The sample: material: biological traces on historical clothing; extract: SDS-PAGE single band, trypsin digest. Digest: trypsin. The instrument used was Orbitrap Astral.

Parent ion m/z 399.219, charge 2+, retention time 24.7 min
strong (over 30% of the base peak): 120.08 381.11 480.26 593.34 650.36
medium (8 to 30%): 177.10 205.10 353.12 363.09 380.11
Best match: FGLGTFR
Assignment confidence: 0.98
Elemental formula: C38H56N10O9
Theoretical neutral mass: 796.4232 Da
Backbone bonds with an ion: 3 of 6
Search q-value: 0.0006
Peaks accounted for:
  480.26 y4
  593.34 y5 +L
  650.36 y6 +G
  205.10 b2 +FG
  177.10 a2
  120.08 imm(F)